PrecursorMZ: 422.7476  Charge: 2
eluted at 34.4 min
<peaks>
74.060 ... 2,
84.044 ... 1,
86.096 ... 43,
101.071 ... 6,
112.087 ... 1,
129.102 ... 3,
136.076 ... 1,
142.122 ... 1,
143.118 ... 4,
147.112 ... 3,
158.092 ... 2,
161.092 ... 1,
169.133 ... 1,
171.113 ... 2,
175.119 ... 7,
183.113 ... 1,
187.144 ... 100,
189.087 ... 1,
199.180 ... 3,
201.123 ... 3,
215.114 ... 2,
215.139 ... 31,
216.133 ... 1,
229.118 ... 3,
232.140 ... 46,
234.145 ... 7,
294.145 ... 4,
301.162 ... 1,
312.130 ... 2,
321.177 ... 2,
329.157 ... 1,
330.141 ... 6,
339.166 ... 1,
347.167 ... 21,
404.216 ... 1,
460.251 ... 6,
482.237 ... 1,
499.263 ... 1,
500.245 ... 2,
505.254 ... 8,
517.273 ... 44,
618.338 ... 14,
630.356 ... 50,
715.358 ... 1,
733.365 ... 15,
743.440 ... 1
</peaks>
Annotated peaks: 74.06 (a1); 86.10 (Imm-L/I); 112.09 (Imm-R-NH3); 143.12 (int IG-CO); 158.09 (y1-NH3); 171.11 (int IG); 175.12 (y1); 187.14 (a2); 201.12 (int ID-CO); 215.11 (y2-NH3); 215.14 (b2); 229.12 (int ID); 232.14 (y2); 329.16 (y3-H2O); 330.14 (y3-NH3); 347.17 (y3); 460.25 (y4); 499.26 (y5-H2O); 500.25 (y5-NH3); 517.27 (y5); 630.36 (y6); 743.44 (y7)
Proposed peptide: TLIGIDGR
Probability correct: 99%
Other contenders: none in contention
Mods: none
Elemental formula: C36H65N11O12
Calculated monoisotopic mass: 843.4814 Da
Matched intensity: 82%
Backbone bonds with an ion: 7 of 7
Precursor neutral mass: 843.481 Da
Order taken from the database: none

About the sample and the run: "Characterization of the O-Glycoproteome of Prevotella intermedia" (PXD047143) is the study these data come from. The sample was obtained from Prevotella intermedia ATCC 25611 = DSM 20706. The proteins had been digested by trypsin. Instrument: Orbitrap Fusion Lumos.